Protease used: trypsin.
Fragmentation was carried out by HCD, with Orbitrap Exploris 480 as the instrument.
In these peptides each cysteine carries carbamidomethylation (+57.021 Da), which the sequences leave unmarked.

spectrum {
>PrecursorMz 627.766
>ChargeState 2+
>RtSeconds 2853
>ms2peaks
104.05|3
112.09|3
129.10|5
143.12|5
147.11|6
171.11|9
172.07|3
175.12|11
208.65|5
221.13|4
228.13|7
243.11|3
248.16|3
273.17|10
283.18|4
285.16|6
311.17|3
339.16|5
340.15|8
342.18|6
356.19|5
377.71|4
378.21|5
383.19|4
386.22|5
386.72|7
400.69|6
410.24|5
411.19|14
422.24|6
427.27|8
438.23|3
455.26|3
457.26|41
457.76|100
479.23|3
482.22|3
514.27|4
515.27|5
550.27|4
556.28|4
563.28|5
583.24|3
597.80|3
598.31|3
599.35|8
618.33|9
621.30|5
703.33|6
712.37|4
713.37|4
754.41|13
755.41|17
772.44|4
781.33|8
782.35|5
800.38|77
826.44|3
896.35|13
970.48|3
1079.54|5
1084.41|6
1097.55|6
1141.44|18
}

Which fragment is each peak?
147.11 is y1, 248.16 is y2, 479.23 is y4, 550.27 is y5, 621.30 is y6, 781.33 is y7, 896.35 is y8, 1084.41 is y10, 1141.44 is y11, 171.11 is b2, 228.13 is b3, 129.10 is y1-H2O, 143.12 is a2, 104.05 is imm M

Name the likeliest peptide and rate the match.
IGGMDCAACATK
Confidence in the match: very strong
Apparently also in the isolation window: VANGLPPASDDAK/2 at m/z 627.82, with 285.16 is b3, 342.18 is b4, 455.26 is b5, 703.33 is y7, 800.38 is y8, 970.48 is y10